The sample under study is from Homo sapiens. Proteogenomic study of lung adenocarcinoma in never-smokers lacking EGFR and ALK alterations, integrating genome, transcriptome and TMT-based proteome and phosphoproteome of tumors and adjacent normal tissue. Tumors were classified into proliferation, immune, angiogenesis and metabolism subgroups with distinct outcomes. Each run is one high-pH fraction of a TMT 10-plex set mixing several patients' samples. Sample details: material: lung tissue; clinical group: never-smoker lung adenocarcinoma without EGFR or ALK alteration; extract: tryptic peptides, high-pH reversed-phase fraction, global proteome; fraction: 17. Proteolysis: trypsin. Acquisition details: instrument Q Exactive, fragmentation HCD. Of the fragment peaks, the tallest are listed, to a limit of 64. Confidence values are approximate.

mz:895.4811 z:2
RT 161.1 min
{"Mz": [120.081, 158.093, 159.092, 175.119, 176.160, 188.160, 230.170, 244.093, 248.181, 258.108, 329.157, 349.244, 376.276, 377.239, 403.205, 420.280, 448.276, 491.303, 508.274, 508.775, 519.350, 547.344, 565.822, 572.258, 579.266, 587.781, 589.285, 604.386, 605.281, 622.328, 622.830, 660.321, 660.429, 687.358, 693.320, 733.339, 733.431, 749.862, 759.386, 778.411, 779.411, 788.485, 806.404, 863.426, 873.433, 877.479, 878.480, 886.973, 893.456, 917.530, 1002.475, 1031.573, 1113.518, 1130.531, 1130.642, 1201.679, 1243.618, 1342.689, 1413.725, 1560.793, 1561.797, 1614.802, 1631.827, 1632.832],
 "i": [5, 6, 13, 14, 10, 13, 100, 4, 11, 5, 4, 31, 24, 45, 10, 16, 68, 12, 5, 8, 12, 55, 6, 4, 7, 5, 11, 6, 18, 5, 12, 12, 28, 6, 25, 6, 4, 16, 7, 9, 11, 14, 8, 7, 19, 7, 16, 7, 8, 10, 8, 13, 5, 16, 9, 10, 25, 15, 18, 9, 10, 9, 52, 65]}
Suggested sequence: (tmt)-FAVLQENVAWGNGR
Match probability: 99%
Lower-ranked matches: none close
Modified residues: a TMT 6/10/11-plex tag on the N-terminus
Intensity explained: 60%
Species: Homo sapiens
Precursor neutral mass: 1788.948 Da
Stretches of unproven order: G11-G13
Peaks accounted for: {"y1": 175.119, "y4": 403.205, "y5": 589.285, "y6": 660.321, "y7": 759.386, "y8": 873.433, "y9": 1002.475, "y10": 1130.531, "y11": 1243.618, "y12": 1342.689, "y13": 1413.725, "b1": 377.239, "b2": 448.276, "b3": 547.344, "b4": 660.429, "b5": 788.485, "b6": 917.530, "b7": 1031.573, "b8": 1130.642, "b9": 1201.679, "y1-NH3": 158.093, "y3-NH3": 329.157, "y5-NH3": 572.258, "y10-NH3": 1113.518, "a1": 349.244, "a2": 420.280, "a3": 519.350, "p-NH3(2+)": 886.973, "int. EN": 244.093, "int. QE": 258.108, "imm F": 120.081, "imm W": 159.092, "cleaved tag": 230.170}